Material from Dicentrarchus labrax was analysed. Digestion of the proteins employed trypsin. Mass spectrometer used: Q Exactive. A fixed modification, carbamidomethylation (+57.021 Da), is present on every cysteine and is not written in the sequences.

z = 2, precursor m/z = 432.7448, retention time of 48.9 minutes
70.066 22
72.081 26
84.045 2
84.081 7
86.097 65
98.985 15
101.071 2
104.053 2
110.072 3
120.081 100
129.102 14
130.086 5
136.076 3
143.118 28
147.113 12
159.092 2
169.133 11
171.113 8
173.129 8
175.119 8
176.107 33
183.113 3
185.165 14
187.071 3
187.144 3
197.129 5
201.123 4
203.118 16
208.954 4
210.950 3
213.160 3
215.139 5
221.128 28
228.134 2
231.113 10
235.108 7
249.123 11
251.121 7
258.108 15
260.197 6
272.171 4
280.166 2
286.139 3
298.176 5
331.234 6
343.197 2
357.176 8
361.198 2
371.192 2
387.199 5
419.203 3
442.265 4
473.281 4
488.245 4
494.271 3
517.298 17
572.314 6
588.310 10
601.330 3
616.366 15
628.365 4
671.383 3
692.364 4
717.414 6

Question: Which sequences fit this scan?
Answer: FTVGEAIK, probability 99%

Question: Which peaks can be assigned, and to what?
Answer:
  147.113 y1
  260.197 y2
  331.234 y3
  517.298 y5
  616.366 y6
  717.414 y7
  249.123 b2
  129.102 y1-H2O
  130.086 y1-NH3
  442.265 y4-H2O
  231.113 b2-H2O
  387.199 b4-H2O
  221.128 a2
  173.129 internal TV-CO
  183.113 internal TV-H2O
  187.071 internal GE
  201.123 internal TV
  258.108 internal GEA
  286.139 internal VGE
  357.176 internal VGEA
  371.192 internal GEAI
  72.081 V immonium
  84.045 E-H2O immonium
  84.081 K-NH3 immonium
  86.097 L/I immonium
  120.081 F immonium